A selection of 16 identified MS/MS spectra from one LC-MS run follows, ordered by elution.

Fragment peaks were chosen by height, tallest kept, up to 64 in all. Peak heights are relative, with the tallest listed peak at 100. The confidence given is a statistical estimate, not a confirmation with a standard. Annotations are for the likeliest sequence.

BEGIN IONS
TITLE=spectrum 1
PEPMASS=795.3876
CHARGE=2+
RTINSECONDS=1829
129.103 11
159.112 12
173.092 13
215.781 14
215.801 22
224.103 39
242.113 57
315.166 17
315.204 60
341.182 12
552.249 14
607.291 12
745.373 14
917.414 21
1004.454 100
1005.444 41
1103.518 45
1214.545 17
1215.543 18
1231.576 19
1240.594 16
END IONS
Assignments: 129.10 (y1-H2O); 173.09 (b2); 242.11 (b3-H2O); 315.17 (SVQ internal); 315.20 (y3); 341.18 (b4-H2O); 607.29 (y12-H2O++); 745.37 (y7); 917.41 (y9); 1004.45 (y10); 1103.52 (y11); 1214.55 (y12-NH3); 1215.54 (y12-NH3 isotope); 1231.58 (y12)
Suggested sequence: ATSVQVSGDDLSDPAK
Est. probability: 90%
Other contenders: none found
Calculated mass: 1588.7580 Da
Error: +1.6 ppm
Cleavages seen: 7 of 15
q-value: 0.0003
Residues whose order the peaks leave open: A1-T2, S3-V4, G8-D9, D10-D13, P14-K16

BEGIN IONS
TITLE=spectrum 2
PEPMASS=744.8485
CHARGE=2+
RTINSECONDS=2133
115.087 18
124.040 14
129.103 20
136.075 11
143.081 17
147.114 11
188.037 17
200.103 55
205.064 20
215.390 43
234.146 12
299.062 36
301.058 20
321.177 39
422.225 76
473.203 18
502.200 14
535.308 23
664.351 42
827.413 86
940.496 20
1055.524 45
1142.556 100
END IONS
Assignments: 115.09 (a2); 129.10 (y1-H2O); 136.08 (Y immonium); 143.08 (b2); 147.11 (y1); 200.10 (b3); 205.06 (GM[Oxidation] internal); 234.15 (y2); 321.18 (y3); 422.23 (y4); 535.31 (y5); 664.35 (y6); 827.41 (y7); 940.50 (y8); 1055.52 (y9); 1142.56 (y10)
Suggested sequence: AAGM[Oxidation]SDLYEITSSK
Est. probability: 99%
Other contenders: none found
Calculated mass: 1487.6814 Da
Error: +0.7 ppm
Cleavages seen: 12 of 13
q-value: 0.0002
Residues whose order the peaks leave open: none

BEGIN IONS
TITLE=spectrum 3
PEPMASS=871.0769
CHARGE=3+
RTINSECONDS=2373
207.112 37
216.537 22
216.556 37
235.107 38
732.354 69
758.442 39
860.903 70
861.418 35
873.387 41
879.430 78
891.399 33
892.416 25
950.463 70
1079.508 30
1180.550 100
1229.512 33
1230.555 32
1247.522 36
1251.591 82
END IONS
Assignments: 207.11 (a2); 235.11 (b2); 732.35 (y6); 860.90 (y16++); 861.42 (y7-H2O); 873.39 (b8-H2O); 879.43 (y7); 891.40 (b8); 950.46 (y8); 1079.51 (y9); 1180.55 (y10); 1229.51 (b12-H2O); 1247.52 (b12); 1251.59 (y11)
Suggested sequence: AYMTSHSIPDGSIATEAFGEQRDK
Est. probability: 90%
Other contenders: none found
Calculated mass: 2610.2020 Da
Error: +2.6 ppm
Cleavages seen: 9 of 23
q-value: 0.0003
Residues whose order the peaks leave open: A1-Y2, M3-I8, P9-S12, G19-K24

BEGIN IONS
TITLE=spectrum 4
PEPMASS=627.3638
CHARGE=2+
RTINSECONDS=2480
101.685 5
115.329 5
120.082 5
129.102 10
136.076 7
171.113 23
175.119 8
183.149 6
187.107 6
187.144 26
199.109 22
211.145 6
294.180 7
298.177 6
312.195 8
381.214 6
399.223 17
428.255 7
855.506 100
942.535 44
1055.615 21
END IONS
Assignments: 171.11 (a2); 175.12 (y1); 183.15 (PL-CO internal); 199.11 (b2); 211.15 (PL internal); 294.18 (b3-H2O); 298.18 (PLS internal); 312.20 (b3); 381.21 (b4-H2O); 399.22 (b4); 428.26 (y9++); 855.51 (y9); 942.54 (y10); 1055.62 (y11)
Suggested sequence: TPLSPTGGVVGLR
Est. probability: 90%
Other contenders: none found
Calculated mass: 1252.7139 Da
Error: -0.7 ppm
Cleavages seen: 4 of 12
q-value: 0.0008
Residues whose order the peaks leave open: T1-P2, P5-L12

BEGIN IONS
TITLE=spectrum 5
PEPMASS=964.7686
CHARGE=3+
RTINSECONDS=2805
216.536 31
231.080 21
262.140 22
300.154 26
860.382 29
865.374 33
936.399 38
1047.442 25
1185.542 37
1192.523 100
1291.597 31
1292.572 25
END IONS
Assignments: 262.14 (y2); 300.15 (b3); 860.38 (b8); 865.37 (y7); 936.40 (y8); 1047.44 (y9-NH3); 1185.54 (b11); 1192.52 (y11); 1291.60 (y12)
Suggested sequence: VEAM[Oxidation]IQGDPLDPATM[Oxidation]VGAQASQEQMDK
Est. probability: 90%
Other contenders: none found
Calculated mass: 2891.2987 Da
Error: -5.1 ppm
Cleavages seen: 8 of 26
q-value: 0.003
Residues whose order the peaks leave open: V1-A3, M4-D8, P9-D11, P12-M15, G17-Q19, S21-M25, D26-K27

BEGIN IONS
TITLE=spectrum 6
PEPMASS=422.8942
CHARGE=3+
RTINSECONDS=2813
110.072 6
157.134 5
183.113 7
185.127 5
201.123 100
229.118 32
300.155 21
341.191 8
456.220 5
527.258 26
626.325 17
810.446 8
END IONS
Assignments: 110.07 (H immonium); 157.13 (AL-CO internal); 185.13 (AL internal); 201.12 (a2); 229.12 (b2); 300.16 (VEA internal); 341.19 (y3); 456.22 (y4); 527.26 (y5); 626.33 (y6); 810.45 (y8)
Suggested sequence: DLVEALVADGHK
Est. probability: 99%
Other contenders: none found
Calculated mass: 1265.6616 Da
Error: -0.6 ppm
Cleavages seen: 6 of 11
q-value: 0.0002
Residues whose order the peaks leave open: D1-L2, V3-E4, A5-L6, G10-K12

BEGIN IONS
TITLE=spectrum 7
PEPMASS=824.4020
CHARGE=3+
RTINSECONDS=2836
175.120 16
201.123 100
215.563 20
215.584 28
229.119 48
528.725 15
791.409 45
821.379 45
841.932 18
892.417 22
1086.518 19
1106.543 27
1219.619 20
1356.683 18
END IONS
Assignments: 175.12 (y1); 201.12 (a2); 229.12 (b2); 791.41 (y14++); 821.38 (y7); 841.93 (y15++); 892.42 (y8); 1086.52 (y19++); 1106.54 (y10); 1219.62 (y11); 1356.68 (y12)
Suggested sequence: DIATC[Carbamidomethyl]EVTPQHLTLAGEEAYPR
Est. probability: 90%
Other contenders: none found
Calculated mass: 2470.1798 Da
Error: +1.8 ppm
Cleavages seen: 10 of 21
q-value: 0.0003
Residues whose order the peaks leave open: D1-I2, T4-V7, P9-Q10, T13-L14, G16-P21

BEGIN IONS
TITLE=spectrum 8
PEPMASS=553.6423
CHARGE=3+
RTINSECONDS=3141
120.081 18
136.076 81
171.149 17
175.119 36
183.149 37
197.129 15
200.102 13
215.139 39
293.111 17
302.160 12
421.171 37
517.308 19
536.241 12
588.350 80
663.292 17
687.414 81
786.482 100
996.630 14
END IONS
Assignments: 136.08 (Y immonium); 175.12 (y1); 200.10 (AQ internal); 215.14 (a2); 293.11 (YE internal); 421.17 (YEQ internal); 517.31 (y4); 588.35 (y5); 663.29 (b5); 687.41 (y6); 786.48 (y7)
Suggested sequence: EIYEQPIVVAQTLR
Est. probability: 90%
Other contenders: none found
Calculated mass: 1657.9039 Da
Error: +0.7 ppm
Cleavages seen: 6 of 13
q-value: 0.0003
Residues whose order the peaks leave open: E1-Q5, P6-I7, Q11-L13

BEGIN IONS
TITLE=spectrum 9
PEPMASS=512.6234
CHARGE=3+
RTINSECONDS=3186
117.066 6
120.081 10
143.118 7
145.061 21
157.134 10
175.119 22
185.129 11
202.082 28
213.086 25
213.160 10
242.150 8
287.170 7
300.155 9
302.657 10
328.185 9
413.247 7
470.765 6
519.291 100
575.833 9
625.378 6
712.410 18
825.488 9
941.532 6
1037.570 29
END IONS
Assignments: 117.07 (a2); 145.06 (b2); 157.13 (LA-CO internal); 175.12 (y1); 185.13 (LA internal); 202.08 (b3); 213.09 (PD internal); 242.15 (GLA internal); 413.25 (y7++); 470.77 (y8++); 519.29 (y9++); 575.83 (y10++); 625.38 (y5); 712.41 (y6); 825.49 (y7); 1037.57 (y9)
Suggested sequence: SGGLALPDLSHITVR
Est. probability: 99%
Other contenders: none found
Calculated mass: 1534.8467 Da
Error: +1.1 ppm
Cleavages seen: 9 of 14
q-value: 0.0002
Residues whose order the peaks leave open: S1-G2, L4-A5, H11-V14

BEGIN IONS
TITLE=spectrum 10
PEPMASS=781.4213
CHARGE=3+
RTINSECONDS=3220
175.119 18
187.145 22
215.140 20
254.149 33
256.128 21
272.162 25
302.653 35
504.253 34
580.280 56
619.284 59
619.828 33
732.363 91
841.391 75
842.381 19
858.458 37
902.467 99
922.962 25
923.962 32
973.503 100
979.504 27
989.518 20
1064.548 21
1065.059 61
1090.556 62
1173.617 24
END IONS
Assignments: 175.12 (y1); 187.15 (a2); 215.14 (b2); 254.15 (b3-H2O); 272.16 (b3); 504.25 (y4); 619.28 (y5); 619.83 (b12-H2O++); 732.36 (y6); 902.47 (y8); 922.96 (y17++); 973.50 (y9); 979.50 (y18++); 1064.55 (y20++); 1173.62 (y11)
Suggested sequence: LTGLLSDRNQASIAGILDNTNR
Est. probability: 99%
Other contenders: none found
Calculated mass: 2341.2350 Da
Error: +3.0 ppm
Cleavages seen: 11 of 21
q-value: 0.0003
Residues whose order the peaks leave open: L1-T2, S6-A11, S12-I13, G15-I16, N19-N21

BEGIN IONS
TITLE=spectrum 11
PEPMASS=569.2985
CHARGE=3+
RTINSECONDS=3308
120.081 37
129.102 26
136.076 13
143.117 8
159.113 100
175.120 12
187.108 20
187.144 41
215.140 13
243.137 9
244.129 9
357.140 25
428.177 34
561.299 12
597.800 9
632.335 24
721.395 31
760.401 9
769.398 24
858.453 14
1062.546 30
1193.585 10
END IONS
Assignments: 120.08 (F immonium); 159.11 (a2); 175.12 (y1); 187.11 (b2); 244.13 (b3); 721.40 (y6); 760.40 (y14++); 858.45 (y7); 1062.55 (y9); 1193.59 (y10)
Suggested sequence: SVGLGVMGFHSFLQAR
Est. probability: 90%
Other contenders: none found
Calculated mass: 1704.8770 Da
Error: -1.9 ppm
Cleavages seen: 7 of 15
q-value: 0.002
Residues whose order the peaks leave open: S1-V2, L4-V6, G8-F9, S11-A15

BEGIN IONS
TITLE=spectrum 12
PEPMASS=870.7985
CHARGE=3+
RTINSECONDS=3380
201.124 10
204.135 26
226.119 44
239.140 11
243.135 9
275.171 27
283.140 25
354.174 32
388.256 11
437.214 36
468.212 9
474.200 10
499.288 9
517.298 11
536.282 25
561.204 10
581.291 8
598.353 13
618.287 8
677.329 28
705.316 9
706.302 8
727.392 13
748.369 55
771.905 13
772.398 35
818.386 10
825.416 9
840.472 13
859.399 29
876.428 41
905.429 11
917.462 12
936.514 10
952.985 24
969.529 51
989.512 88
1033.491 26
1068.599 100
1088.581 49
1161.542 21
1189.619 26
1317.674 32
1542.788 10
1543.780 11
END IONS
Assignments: 201.12 (TV internal); 204.14 (y2); 226.12 (PQ internal); 243.14 (EI internal); 275.17 (y3); 283.14 (PQG internal); 388.26 (y4); 474.20 (AC[Carbamidomethyl]EL internal); 499.29 (b5); 517.30 (y5); 536.28 (y10-NH3++); 598.35 (b6); 677.33 (y6); 727.39 (b7); 748.37 (y7); 771.91 (y15++); 840.47 (b8); 859.40 (y8-NH3); 876.43 (y8); 969.53 (b9); 989.51 (y9); 1068.60 (b10); 1088.58 (y10); 1189.62 (y11); 1317.67 (y13); 1542.79 (y15); 1543.78 (y15 isotope)
Suggested sequence: VKVDGVEIEVPQGATVLQAC[Carbamidomethyl]ELAGK
Est. probability: 99%
Other contenders: none found
Calculated mass: 2609.3735 Da
Error: +0.1 ppm
Cleavages seen: 17 of 24
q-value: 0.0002
Residues whose order the peaks leave open: V1-G5, P11-Q12, G13-A14, G24-K25

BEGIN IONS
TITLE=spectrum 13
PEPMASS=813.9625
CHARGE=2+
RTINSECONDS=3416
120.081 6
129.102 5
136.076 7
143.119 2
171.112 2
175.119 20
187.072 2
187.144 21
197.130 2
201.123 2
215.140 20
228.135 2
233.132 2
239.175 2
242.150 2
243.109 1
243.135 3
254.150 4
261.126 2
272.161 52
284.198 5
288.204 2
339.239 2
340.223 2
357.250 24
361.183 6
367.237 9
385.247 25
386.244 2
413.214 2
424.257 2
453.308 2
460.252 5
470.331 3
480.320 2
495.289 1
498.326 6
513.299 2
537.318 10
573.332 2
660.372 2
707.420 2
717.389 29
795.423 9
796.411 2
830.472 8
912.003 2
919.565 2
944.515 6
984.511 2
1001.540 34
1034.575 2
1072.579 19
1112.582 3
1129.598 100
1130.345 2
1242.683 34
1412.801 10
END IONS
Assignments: 143.12 (LG-CO internal); 171.11 (LG internal); 175.12 (y1); 187.07 (AD internal); 187.14 (a2); 197.13 (b2-H2O); 201.12 (SI internal); 215.14 (b2); 228.14 (NI internal); 242.15 (IGA internal); 243.11 (AGN internal); 254.15 (b3-H2O); 272.16 (b3); 284.20 (LGL internal); 357.25 (a4); 361.18 (y3); 367.24 (b4-H2O); 385.25 (b4); 460.25 (y4); 470.33 (a5); 480.32 (b5-H2O); 498.33 (b5); 573.33 (y5); 660.37 (y6); 717.39 (y7); 830.47 (y8); 944.52 (y9); 984.51 (y10-NH3); 1001.54 (y10); 1072.58 (y11); 1112.58 (y12-NH3); 1129.60 (y12); 1242.68 (y13); 1412.80 (y15)
Suggested sequence: TLGLIGAGNIGSIVADR
Est. probability: 99%
Other contenders: none found
Calculated mass: 1625.9101 Da
Error: +0.2 ppm
Cleavages seen: 14 of 16
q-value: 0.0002
Residues whose order the peaks leave open: T1-L2, A15-D16

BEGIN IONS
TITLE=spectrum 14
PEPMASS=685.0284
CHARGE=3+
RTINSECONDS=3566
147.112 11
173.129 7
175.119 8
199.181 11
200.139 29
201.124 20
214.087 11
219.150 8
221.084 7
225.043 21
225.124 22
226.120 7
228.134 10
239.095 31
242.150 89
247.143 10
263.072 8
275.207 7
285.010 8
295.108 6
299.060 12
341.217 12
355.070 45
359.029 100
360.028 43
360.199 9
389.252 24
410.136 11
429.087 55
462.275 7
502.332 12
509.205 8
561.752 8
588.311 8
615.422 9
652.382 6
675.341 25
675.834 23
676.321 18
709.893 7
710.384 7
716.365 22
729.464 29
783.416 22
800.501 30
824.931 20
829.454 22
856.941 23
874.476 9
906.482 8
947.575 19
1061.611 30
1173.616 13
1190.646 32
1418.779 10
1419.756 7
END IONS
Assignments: 147.11 (y1); 225.12 (b2-NH3); 242.15 (b2); 275.21 (y2); 341.22 (b3); 389.25 (y3); 410.14 (FM[Oxidation]D internal); 502.33 (y4); 509.21 (VFM[Oxidation]D internal); 615.42 (y5); 652.38 (y11++); 709.89 (y12++); 729.46 (y6); 783.42 (y13++); 800.50 (y7); 856.94 (y14++); 874.48 (y15-CH4SO++); 906.48 (y15++); 947.58 (y8); 1061.61 (y9); 1173.62 (y10-NH3); 1190.65 (y10); 1418.78 (y12)
Suggested sequence: IQVFM[Oxidation]DIENFANLLNKK
Est. probability: 99%
Other contenders: none found
Calculated mass: 2052.0714 Da
Error: -3.9 ppm
Cleavages seen: 15 of 16
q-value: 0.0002
Residues whose order the peaks leave open: I1-Q2

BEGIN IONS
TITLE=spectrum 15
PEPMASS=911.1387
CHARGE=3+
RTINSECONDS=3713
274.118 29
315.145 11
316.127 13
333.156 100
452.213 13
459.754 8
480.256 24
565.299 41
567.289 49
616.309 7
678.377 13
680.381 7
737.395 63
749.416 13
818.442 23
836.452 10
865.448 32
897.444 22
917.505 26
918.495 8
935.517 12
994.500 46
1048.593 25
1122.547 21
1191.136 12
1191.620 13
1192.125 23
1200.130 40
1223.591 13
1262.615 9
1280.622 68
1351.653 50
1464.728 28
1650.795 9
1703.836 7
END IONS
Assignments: 315.15 (b3-H2O); 316.13 (b3-NH3); 333.16 (b3); 452.21 (PPEGA internal); 480.26 (y4); 565.30 (PPEGAI internal); 567.29 (y5); 680.38 (y6); 737.40 (y7); 865.45 (y8); 897.44 (b9); 994.50 (y9); 1122.55 (y10); 1191.14 (y24-H2O++); 1191.62 (y24-NH3++); 1192.13 (y24-NH3++ isotope); 1200.13 (y24++); 1223.59 (y11); 1262.62 (y12-H2O); 1280.62 (y12); 1351.65 (y13); 1464.73 (y14)
Suggested sequence: NAFPPEGAIIASVIAGTQEQGLSGTFR
Est. probability: 99%
Other contenders: none found
Calculated mass: 2730.3977 Da
Error: -1.3 ppm
Cleavages seen: 13 of 26
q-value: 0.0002
Residues whose order the peaks leave open: N1-F3, P4-I9, I10-V13, G24-R27

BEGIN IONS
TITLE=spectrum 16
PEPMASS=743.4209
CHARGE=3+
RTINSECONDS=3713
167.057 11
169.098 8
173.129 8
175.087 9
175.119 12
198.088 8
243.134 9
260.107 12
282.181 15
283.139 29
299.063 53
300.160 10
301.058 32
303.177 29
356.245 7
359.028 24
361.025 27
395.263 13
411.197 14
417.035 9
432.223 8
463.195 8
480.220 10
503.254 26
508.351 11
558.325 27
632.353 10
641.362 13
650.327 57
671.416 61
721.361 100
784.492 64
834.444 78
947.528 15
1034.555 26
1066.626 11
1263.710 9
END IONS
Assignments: 169.10 (PA internal); 175.12 (y1); 282.18 (b3); 283.14 (PGQ internal); 303.18 (y2); 395.26 (b4); 411.20 (PGQQ internal); 432.22 (y3); 503.25 (y4); 508.35 (b5); 558.33 (PALLY internal); 650.33 (y5); 671.42 (b6); 721.36 (y6); 784.49 (b7); 834.44 (y7); 947.53 (y8); 1034.56 (y9); 1066.63 (b10); 1263.71 (b12-H2O)
Suggested sequence: IPALLYLPGQQSLLAFAEQR
Est. probability: 99%
Other contenders: none found
Calculated mass: 2227.2365 Da
Error: +2.0 ppm
Cleavages seen: 15 of 19
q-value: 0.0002
Residues whose order the peaks leave open: I1-A3, P8-Q10

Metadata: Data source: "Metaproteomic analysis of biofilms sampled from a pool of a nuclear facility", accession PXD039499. Biofilms were scraped from the walls of a nuclear facility storage pool at four locations. Each sample was analysed once by metaproteomics to identify taxa and compare the functions of the two main genera. Bead-beating extraction, short SDS-PAGE band, reduction and alkylation, trypsin digestion; nanoLC on C18, 60 min gradient, Q Exactive HF data-dependent top20. Sample conditions: organism: biofilm bacterial community (Sphingomonas, Caulobacter, Acidovorax); material: biofilm scraped from pool wall; setting: storage pool for radioactive materials in a nuclear facility. Cleaved with trypsin. Tandem mass spectra were obtained on Q Exactive HF.